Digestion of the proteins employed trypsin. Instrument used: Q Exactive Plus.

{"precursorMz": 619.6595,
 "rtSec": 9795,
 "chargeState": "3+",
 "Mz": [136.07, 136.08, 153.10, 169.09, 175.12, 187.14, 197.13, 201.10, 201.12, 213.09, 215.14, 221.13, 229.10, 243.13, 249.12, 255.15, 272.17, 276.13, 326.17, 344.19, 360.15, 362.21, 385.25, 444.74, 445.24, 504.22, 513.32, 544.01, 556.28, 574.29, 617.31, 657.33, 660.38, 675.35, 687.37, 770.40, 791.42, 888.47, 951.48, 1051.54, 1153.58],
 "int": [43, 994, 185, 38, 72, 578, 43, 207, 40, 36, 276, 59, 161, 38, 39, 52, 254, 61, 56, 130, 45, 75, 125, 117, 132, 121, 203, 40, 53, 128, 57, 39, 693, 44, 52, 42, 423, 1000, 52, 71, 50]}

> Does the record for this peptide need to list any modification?
No, none to report.

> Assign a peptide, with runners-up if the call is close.
1. TLETFLTYPMFQIPR [firm, 99%]

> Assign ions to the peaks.
175.12 = y1 +R; 272.17 = y2 +P; 385.25 = y3 +I; 513.32 = y4 +Q; 660.38 = y5 +F; 791.42 = y6 +M; 888.47 = y7 +P; 444.74 = y7^2+; 1051.54 = y8 +Y; 215.14 = b2 +TL; 255.15 = y2-NH3; 197.13 = b2-H2O; 326.17 = b3-H2O; 574.29 = b5-H2O; 687.37 = b6-H2O; 951.48 = b8-H2O; 187.14 = a2; 201.10 = int. PM-CO; 221.13 = int. TF-CO; 229.10 = int. PM; 243.13 = int. LE; 249.12 = int. TF; 276.13 = int. FQ; 362.21 = int. TFL; 504.22 = int. PMFQ; 617.31 = int. PMFQI; 136.08 = imm(Y); 445.24 = y7^2+ M+1